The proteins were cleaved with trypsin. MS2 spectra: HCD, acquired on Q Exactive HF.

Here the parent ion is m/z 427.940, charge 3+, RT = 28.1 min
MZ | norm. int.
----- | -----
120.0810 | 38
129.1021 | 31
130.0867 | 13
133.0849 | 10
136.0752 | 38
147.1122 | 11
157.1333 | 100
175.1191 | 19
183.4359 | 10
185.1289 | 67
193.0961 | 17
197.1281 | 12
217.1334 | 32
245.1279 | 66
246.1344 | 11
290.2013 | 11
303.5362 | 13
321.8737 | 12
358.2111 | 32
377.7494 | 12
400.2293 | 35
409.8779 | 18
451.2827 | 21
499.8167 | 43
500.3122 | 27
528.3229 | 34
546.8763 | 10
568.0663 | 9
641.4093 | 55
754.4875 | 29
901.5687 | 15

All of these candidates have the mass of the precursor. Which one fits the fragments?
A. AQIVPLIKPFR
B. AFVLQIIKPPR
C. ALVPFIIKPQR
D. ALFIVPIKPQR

Final answer: C, ALVPFIIKPQR. b and y ions matched to peaks: 1 for A, 1 for B, 10 for C and 6 for D.

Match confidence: very high
Peak assignments:
120.0810: imm F
157.1333: a2
175.1191: y1
185.1289: b2
197.1281: VP internal
217.1334: PF-CO internal
245.1279: PF internal
358.2111: PFI internal
377.7494: y6++
400.2293: y3
451.2827: y7++
499.8167: y8++
528.3229: b5
641.4093: b6
754.4875: b7
901.5687: y7